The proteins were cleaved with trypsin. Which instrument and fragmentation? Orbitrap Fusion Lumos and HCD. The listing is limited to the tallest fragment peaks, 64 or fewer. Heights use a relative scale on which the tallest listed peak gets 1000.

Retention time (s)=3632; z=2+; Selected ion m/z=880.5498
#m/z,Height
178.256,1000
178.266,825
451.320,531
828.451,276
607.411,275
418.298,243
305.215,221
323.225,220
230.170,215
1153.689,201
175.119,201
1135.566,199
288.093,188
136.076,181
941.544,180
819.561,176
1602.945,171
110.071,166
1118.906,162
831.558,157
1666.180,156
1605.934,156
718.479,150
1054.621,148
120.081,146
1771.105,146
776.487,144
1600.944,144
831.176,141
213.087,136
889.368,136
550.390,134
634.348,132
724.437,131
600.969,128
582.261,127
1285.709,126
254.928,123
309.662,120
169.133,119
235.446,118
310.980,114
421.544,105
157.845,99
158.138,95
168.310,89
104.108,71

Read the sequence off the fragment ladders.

Neutral mass 1759.085 Da (precursor m/z 880.5498, 2+).

Reading from the C-terminal end, the y series starts at water plus a proton (19.018):
y1 451.320: +432.302 = K(+304.21)
y2 550.390: +99.070 = V
y3 607.411: +57.021 = G
y5 819.561: +212.150 = maybe L/I + V; order not shown
Step from the last y ion to MH+: 940.53 = a gap (residues unknown)

Stepping through the b ions from the N-terminus, beginning from a proton (1.007):
b1 418.298: +417.291 = L/I with the terminal +304.21
b(n) 828.451: +410.153 = a gap (residues unknown)
b(n) 941.544: +113.093 = L/I
b(n) 1054.621: +113.077 = L/I
b(n) 1153.689: +99.068 = V
MH+ - H2O - last b ion: 588.39 = maybe K(+304.21) + R; order not shown

Combined: (tmtpro)-L[gap 410.153]LLVGVK(tmtpro). These steps give only the mass of each gap. Each L may be isoleucine.

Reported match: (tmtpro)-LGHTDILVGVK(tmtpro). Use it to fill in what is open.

- GHTD: calculated 410.155, observed 410.153
Peptide mass: 1759.085 Da (calculated).

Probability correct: 0.99
Peak labels: 110.071 imm H, 305.215 cleaved tag, 418.298 b1, 451.320 y1, 550.390 y2, 607.411 y3, 819.561 y5, 828.451 b5, 941.544 b6, 1054.621 b7, 1153.689 b8